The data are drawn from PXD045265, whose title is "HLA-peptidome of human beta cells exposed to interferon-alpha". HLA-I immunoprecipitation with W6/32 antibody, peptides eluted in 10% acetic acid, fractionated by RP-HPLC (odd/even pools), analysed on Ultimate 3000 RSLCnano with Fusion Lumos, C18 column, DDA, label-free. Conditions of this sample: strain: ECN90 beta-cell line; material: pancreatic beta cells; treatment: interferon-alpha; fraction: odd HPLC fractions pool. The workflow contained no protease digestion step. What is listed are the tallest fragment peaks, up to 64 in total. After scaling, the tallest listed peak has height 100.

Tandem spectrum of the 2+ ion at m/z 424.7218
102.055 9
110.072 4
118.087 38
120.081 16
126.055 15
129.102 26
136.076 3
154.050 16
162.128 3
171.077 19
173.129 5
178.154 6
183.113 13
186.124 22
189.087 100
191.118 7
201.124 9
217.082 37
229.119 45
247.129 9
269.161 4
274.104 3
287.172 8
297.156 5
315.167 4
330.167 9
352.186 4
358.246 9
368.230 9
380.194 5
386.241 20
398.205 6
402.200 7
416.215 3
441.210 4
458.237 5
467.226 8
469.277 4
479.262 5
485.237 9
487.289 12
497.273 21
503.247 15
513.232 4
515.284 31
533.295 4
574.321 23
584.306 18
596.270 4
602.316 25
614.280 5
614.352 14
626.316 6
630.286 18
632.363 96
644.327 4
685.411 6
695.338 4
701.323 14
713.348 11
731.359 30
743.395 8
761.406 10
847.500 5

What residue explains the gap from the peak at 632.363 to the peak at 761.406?
Spacing 129.043 -> glutamate (E), residue mass 129.043.

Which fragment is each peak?
y1	118.087
y2	247.129
y6	632.363
y7	761.406
b2	217.082
b3	274.104
b4	402.200
b5	503.247
b6	602.316
b7	731.359
y2-H2O	229.119
y6-H2O	614.352
y7-H2O	743.395
b5-H2O	485.237
b6-H2O	584.306
b7-H2O	713.348
a2	189.087
a6	574.321
int(TV-CO)	173.129
int(TV-H2O)	183.113
int(GK)	186.124
int(TV)	201.124
int(GKT-H2O)	269.161
int(GKT)	287.172
int(EGK-H2O)	297.156
int(EGK)	315.167
int(TVE)	330.167
int(GKTV)	386.241
int(EGKT)	416.215
Imm-E	102.055

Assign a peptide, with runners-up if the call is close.
SEGKTVEV
Conf.: 0.99

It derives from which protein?
GMP reductase 1 (GMPR, P36959), residues 288 to 295; it is shared, with other genes numbering 1.

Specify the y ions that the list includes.
y1, y2, y6 and y7.